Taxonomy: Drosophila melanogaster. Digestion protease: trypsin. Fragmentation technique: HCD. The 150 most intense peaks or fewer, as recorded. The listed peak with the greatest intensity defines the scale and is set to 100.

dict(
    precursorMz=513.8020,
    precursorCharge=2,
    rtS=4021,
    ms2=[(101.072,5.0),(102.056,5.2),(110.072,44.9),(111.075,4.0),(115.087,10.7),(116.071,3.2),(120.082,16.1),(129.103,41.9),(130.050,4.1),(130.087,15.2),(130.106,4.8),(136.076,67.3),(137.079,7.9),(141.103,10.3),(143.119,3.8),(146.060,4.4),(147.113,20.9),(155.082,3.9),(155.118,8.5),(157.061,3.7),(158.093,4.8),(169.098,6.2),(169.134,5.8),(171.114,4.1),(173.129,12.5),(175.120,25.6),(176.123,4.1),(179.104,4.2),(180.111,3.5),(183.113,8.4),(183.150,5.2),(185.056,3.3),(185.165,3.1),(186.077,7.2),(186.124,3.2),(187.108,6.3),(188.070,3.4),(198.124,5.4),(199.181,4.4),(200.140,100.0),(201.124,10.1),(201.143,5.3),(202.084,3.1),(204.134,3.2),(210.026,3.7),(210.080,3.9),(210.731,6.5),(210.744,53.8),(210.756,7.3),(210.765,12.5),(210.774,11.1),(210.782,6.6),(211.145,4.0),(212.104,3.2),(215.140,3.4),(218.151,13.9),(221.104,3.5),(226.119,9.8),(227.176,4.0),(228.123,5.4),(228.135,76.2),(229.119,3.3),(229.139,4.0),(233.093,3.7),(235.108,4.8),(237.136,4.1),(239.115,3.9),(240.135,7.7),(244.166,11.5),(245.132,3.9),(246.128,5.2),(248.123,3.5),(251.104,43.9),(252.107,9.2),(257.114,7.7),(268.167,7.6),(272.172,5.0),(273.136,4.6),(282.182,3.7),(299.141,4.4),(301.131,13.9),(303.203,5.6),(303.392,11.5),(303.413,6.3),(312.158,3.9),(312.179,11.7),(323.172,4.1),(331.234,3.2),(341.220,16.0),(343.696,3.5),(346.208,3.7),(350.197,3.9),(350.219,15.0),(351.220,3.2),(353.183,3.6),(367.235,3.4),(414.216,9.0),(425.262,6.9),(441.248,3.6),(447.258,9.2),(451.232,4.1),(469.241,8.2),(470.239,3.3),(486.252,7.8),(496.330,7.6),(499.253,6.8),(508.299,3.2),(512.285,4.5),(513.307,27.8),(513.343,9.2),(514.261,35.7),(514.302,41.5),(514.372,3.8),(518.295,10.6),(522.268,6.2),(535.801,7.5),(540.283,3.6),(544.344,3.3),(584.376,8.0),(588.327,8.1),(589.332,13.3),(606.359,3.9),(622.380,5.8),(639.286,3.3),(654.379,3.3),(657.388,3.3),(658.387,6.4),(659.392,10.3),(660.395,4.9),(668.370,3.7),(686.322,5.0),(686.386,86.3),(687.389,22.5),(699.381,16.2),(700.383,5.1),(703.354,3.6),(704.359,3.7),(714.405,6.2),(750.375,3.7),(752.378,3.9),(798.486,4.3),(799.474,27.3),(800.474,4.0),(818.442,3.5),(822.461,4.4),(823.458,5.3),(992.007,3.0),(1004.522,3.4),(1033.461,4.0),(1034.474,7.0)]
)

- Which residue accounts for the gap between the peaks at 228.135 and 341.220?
  The match is leucine or isoleucine (L/I): gap 113.085, residue mass 113.084.

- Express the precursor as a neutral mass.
  M = (m/z − 1.00728) × 2 = 1025.589 Da.

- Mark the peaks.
  y(1) +K 147.11 | y(2) +A 218.15 | y(4) +GA 346.21 | y(5) +T 447.26 | y(6) +A 518.30 | y(7) +A 589.33 | y(8) +P 686.39 | y(8)++ 343.70 | y(9) +I 799.47 | b(2) +NI 228.14 | b(3) +I 341.22 | y(1)-H2O 129.10 | y(1)-NH3 130.09 | y(2)-NH3 201.12 | y(8)-H2O 668.37 | a(2) 200.14 | int. PAA 240.14 | int. IPA 282.18 | int. PAATGA 469.24 | y(1)-H2O isotope 130.11 | a(2) isotope 201.14 | b(2) isotope 229.14 | y(8) isotope 687.39 | y(9) isotope 800.47

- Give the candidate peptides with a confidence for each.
  NIIPAATGAAK, probability 0.99

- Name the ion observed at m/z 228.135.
  m/z 228.135 is labelled b(2), which refers to the first 2 residues (NI), charge 1+.